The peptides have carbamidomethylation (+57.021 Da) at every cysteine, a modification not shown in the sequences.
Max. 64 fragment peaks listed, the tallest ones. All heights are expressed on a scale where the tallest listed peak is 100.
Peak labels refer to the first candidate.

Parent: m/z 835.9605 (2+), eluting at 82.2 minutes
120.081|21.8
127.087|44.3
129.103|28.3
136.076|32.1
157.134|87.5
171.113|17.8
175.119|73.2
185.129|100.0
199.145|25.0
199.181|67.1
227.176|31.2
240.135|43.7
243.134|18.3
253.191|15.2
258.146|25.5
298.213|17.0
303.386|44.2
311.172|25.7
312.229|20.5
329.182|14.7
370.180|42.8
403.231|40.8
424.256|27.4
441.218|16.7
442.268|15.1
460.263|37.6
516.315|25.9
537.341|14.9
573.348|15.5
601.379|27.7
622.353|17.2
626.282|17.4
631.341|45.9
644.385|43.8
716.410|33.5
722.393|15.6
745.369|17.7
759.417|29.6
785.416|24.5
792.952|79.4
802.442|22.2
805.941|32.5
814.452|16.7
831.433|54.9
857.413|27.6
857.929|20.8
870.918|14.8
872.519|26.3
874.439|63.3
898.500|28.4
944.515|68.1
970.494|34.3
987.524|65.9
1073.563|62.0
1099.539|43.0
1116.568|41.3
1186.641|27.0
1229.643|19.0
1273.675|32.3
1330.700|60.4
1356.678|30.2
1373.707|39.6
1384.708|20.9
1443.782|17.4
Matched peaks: {"b2": 185.13, "a2": 157.13, "y1": 175.12, "y8": 987.52, "y7": 874.44, "y5": 644.39, "IGS-H2O internal": 240.14, "y9-NH3": 1099.54, "y9": 1116.57, "y12": 1373.71, "y3": 460.26, "y8-NH3": 970.49, "y12-NH3": 1356.68, "y6": 759.42, "y7-NH3": 857.41, "b5-H2O": 424.26, "IGS internal": 258.15, "y10": 1229.64, "b3": 298.21, "y4": 573.35, "b5": 442.27, "b6-H2O": 537.34}
First choice: AIIGSLELDDALNK[+43.0058]R (prob. 90%)
Theoretical neutral mass: 1669.8999 Da | Precursor mass error: +3.9 ppm | Intensity explained: 40% | Cleavages seen: 11 of 14 | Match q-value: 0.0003 | Precursor neutral mass: 1669.906 Da | Stretches of unproven order: A1-I2, G4-S5, N13-K14

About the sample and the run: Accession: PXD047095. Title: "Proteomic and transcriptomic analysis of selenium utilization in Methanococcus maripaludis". The sample was sourced from Methanococcus maripaludis. The study asks which genes and proteins of the methanogenic archaeon Methanococcus maripaludis respond to selenium supply. Five replicate cultures grown with selenite (culture 0) were serially passaged eight times in selenium-free medium (cultures 1 to 8), and the proteome and transcriptome of selenium-adequate and selenium-depleted cells were compared. Selenium sources and putative transporter mutants were further tested with a reporter strain. Enzymatic digestion was performed using trypsin. MS instrument: Q Exactive | fragmentation: HCD.